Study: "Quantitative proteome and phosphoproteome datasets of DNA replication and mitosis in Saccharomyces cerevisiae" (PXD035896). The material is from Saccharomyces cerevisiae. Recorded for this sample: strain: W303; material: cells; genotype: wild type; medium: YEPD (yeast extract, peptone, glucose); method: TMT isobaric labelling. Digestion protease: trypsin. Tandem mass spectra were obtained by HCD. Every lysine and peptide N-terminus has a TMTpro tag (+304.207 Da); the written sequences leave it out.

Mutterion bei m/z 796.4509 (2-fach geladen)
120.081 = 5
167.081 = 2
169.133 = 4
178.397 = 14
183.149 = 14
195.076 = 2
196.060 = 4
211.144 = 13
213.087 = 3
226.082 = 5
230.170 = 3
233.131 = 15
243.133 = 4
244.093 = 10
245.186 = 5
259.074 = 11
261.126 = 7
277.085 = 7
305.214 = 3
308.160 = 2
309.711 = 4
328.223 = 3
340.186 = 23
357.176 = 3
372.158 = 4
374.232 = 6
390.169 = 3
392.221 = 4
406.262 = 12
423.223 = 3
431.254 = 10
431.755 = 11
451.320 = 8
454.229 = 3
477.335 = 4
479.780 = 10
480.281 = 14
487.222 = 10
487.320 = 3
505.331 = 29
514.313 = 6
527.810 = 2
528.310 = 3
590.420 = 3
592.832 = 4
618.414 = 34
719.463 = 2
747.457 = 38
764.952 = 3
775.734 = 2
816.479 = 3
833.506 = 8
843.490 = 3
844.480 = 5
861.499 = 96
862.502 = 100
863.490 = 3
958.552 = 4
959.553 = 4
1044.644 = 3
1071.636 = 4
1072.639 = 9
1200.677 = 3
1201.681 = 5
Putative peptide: TVIENPLEM[+15.9949]LL - 99%
Formula: C65[13C]7H123N13[15N]2O22S
Calculated monoisotopic mass: 1590.8863 Da
Share of listed intensity explained: 64%
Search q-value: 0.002
From protein: Dihydrolipoyllysine-residue acetyltransferase component of pyruvate dehydrogenase complex, mitochondrial (LAT1, P12695)
Protein's organism: Saccharomyces cerevisiae
Order taken from the database: none
Explained peaks:
b5+ isotope 862.502
b5+ 861.499
b4+ 747.457
b3+ 618.414
b2+ 505.331
int. PLE 340.186
b1+ 406.262
int. PLEM[+15.9949] 487.222
a5+ 833.506
y2+ 245.186
b5-NH3+ 844.480
int. LEM[+15.9949]-H2O 372.158
b7+ 1071.636
a2+ 477.335
b6+ isotope 959.553
b6+ 958.552
y3+ 392.221
int. IEN 357.176
a3+ 590.420
int. LEM[+15.9949] 390.169
b8+ 1200.677
b2-H2O+ 487.320
whole tag 305.214
b5-H2O+ 843.490
int. IENP 454.229
y3-CH4SO+ 328.223
a4+ 719.463